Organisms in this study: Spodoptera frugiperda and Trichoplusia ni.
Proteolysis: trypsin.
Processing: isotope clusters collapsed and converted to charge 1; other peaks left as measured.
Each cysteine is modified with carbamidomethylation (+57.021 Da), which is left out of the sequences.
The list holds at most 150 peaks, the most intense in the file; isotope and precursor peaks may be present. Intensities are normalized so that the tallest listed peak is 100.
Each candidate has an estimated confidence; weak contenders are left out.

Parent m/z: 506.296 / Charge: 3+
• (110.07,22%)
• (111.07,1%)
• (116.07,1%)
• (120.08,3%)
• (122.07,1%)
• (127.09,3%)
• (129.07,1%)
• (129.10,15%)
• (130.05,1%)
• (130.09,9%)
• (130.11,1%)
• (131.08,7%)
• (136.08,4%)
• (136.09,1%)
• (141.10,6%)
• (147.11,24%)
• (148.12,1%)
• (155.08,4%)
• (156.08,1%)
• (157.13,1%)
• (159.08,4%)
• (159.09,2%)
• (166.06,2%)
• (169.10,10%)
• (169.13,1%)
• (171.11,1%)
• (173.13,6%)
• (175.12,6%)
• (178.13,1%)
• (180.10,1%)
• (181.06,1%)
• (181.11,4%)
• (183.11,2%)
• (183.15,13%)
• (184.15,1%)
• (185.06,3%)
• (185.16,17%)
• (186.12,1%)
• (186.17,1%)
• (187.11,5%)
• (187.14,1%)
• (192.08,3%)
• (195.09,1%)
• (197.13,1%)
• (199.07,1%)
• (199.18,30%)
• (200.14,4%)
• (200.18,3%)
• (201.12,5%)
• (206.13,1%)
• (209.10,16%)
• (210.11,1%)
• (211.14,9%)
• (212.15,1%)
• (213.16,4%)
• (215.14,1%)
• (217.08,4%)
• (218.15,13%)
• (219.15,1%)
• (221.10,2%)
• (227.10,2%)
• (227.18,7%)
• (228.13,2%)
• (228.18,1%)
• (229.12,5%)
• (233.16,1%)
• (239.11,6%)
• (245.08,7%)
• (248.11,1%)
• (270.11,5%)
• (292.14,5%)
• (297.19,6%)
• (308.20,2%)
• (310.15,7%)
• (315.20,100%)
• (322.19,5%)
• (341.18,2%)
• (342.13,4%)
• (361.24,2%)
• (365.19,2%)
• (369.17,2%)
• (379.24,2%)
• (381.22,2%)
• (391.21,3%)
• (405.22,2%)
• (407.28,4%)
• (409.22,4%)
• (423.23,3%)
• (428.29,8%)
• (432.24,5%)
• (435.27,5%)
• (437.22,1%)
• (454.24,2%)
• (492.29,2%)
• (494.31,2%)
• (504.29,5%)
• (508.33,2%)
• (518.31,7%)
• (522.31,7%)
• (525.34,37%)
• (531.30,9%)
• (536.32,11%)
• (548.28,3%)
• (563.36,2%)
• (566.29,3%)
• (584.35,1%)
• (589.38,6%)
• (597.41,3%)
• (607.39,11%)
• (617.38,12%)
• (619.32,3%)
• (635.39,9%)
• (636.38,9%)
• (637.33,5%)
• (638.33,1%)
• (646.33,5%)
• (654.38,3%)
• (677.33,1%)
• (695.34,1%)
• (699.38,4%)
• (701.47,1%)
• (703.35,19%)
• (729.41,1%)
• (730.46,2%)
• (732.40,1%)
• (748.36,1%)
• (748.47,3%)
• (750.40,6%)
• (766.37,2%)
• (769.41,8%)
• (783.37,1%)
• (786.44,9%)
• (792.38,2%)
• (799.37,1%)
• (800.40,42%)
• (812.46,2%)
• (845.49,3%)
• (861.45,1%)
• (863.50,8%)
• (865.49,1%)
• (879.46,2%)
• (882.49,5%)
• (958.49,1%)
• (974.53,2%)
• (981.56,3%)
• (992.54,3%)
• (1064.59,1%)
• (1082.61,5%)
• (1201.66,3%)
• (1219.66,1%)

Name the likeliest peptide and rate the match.
  LLAHTVLDEPLPAK - 0.99

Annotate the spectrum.
110.07 Imm-H, 111.07 Imm-H iso1, 129.10 y1-H2O, 130.09 y1-NH3, 130.11 y1-H2O iso1, 141.10 internal PA-CO, 147.11 y1, 148.12 y1 iso1, 169.10 internal PA, 181.11 internal AH-CO, 183.15 internal PL-CO, 184.15 internal PL-CO iso1, 185.16 internal VL-CO, 186.17 internal VL-CO iso1, 199.18 a2, 200.14 y2-H2O, 200.18 a2 iso1, 201.12 y2-NH3, 209.10 internal AH, 210.11 internal AH iso1, 211.14 internal PL, 212.15 internal PL iso1, 213.16 internal VL, 217.08 internal DE-CO, 218.15 y2, 219.15 y2 iso1, 221.10 internal HT-H2O, 227.10 internal EP, 227.18 b2, 228.18 b2 iso1, 229.12 internal LD, 239.11 internal HT, 245.08 internal DE, 292.14 internal AHT-H2O, 297.19 y3-H2O, 308.20 internal PLP, 310.15 internal AHT, 315.20 y3, 322.19 internal LAH, 342.13 internal DEP, 407.28 a4, 409.22 internal AHTV, 423.23 internal LAHT, 428.29 y4, 435.27 b4, 508.33 a5, 518.31 b5-H2O, 525.34 y5, 536.32 b5, 607.39 a6, 617.38 b6-H2O, 635.39 b6, 636.38 y6-H2O, 654.38 y6, 730.46 b7-H2O, 748.47 b7, 769.41 y7, 845.49 b8-H2O, 863.50 b8, 882.49 y8, 974.53 b9-H2O, 981.56 y9, 992.54 b9, 1064.59 y10-H2O, 1082.61 y10, 1201.66 y11-H2O, 1219.66 y11

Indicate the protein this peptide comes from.
Exocyst complex component 7 (LOC118263296, A0A2H1X227, Spodoptera frugiperda), residues 577 to 590 (other genes whose proteins hold it: 2).

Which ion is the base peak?
What appears at m/z 315.20 is y3, namely the last 3 residues (PAK), charge 1+.